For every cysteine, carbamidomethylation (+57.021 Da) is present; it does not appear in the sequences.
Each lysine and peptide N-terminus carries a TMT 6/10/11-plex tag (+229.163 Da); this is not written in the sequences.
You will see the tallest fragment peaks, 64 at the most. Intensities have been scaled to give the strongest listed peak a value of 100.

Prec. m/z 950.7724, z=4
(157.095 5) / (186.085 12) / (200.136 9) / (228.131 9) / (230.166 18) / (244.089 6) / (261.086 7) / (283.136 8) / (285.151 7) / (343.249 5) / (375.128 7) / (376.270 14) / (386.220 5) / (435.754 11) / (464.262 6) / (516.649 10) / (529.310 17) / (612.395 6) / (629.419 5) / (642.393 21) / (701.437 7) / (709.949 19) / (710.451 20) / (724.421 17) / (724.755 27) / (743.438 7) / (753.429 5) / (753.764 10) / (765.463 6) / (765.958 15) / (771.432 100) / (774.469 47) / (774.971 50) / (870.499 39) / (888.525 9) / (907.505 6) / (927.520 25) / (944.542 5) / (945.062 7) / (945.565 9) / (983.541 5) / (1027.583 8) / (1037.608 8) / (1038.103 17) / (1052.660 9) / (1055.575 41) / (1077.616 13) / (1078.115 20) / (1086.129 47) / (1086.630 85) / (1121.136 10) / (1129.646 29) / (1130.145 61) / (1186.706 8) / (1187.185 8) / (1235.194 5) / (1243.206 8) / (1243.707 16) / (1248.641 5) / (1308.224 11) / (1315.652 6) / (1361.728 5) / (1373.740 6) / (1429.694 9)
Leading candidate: IGELEVGQMENISPGQIIDEPIRPVNIPRK - 99%
PTMs: only the fixed ones; Chemical formula: C162[13C]8H285N43[15N]2O50S; Monoisotopic mass: 3799.1072 Da; Error: -12.3 ppm; Matched intensity: 92%; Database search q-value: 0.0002; Source protein: Unconventional myosin-Va (Myo5a, Q99104); Observed mass: 3799.060 Da; Residues whose order the peaks leave open: G2-E3, M9-E10, G15-Q16, I18-D19, P21-R23, P24-I27, P28-R29
Assigned peaks:
int VG	157.095
int GQ	186.085
int NI-CO	200.136
int NI	228.131
tag ion	230.166
int EN	244.089
int ME	261.086
int PGQ	283.136
int VGQ	285.151
b1	343.249
int MEN	375.128
y1	376.270
y11^3+	516.649
b3	529.310
y3-NH3	612.395
y3	629.419
b4	642.393
y10-NH3^2+	701.437
y10^2+	709.949
y10^2+ M+1	710.451
y17^3+	724.421
y17^3+ M+1	724.755
a5	743.438
y18^3+	753.429
y18^3+ M+1	753.764
y11-H2O^2+	765.463
y11-NH3^2+	765.958
b5	771.432
y11^2+	774.469
y11^2+ M+1	774.971
b6	870.499
y13^2+	888.525
b7	927.520
y14^2+	945.062
y14^2+ M+1	945.565
a8	1027.583
y16^2+	1037.608
y16^2+ M+1	1038.103
y7	1052.660
b8	1055.575
y17-NH3^2+	1077.616
y17-NH3^2+ M+1	1078.115
y17^2+	1086.129
y17^2+ M+1	1086.630
y18-NH3^2+	1121.136
y18^2+	1129.646
y18^2+ M+1	1130.145
y20^2+	1243.206
y20^2+ M+1	1243.707
b10	1315.652
b11	1429.694

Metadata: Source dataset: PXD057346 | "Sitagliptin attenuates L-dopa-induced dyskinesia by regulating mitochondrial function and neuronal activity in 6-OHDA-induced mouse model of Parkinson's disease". Species of origin: Mus musculus. Conditions of this sample: run type: fraction series; material: striatum; mixed conditions: vehicle + L-dopa and sitagliptin + L-dopa; fraction: fraction 05. The proteins were cleaved with trypsin. Acquired on Orbitrap Exploris 240 with HCD.